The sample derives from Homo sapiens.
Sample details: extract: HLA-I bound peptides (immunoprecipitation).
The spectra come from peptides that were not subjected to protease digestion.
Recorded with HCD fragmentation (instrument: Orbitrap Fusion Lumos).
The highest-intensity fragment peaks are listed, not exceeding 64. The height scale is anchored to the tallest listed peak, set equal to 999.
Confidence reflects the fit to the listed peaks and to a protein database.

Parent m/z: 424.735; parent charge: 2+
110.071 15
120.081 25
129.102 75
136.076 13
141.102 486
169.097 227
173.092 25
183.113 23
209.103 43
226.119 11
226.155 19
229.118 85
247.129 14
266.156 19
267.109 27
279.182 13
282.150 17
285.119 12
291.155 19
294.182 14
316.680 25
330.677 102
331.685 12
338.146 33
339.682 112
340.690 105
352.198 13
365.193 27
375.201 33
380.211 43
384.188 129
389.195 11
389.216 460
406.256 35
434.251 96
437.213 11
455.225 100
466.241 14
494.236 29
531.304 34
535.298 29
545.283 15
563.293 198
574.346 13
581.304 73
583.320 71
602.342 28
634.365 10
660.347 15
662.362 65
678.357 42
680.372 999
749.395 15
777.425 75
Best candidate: APPKAHEV
Chance of being right: 99%
Other candidates: nothing close
Matched intensity: 80%
Bond coverage: 6 of 7
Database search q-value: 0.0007
Measured neutral mass: 847.455 Da
Stretches of unproven order: E7-V8
Fragment matches:
| m/z | ion |
|---|---|
| 247.129 | y2 |
| 384.188 | y3 |
| 455.225 | y4 |
| 583.320 | y5 |
| 680.372 | y6 |
| 340.690 | y6 2+ |
| 777.425 | y7 |
| 389.216 | y7 2+ |
| 169.097 | b2 |
| 602.342 | b6 |
| 229.118 | y2-H2O |
| 437.213 | y4-H2O |
| 662.362 | y6-H2O |
| 331.685 | y6-H2O 2+ |
| 380.211 | y7-H2O 2+ |
| 141.102 | a2 |
| 574.346 | a6 |
| 209.103 | int(AH) |
| 226.155 | int(PK) |
| 267.109 | int(HE) |
| 338.146 | int(AHE) |
| 434.251 | int(PKAH) |
| 466.241 | int(KAHE) |
| 531.304 | int(PPKAH) |
| 563.293 | int(PKAHE) |
| 660.347 | int(PPKAHE) |
| 110.071 | Imm-H |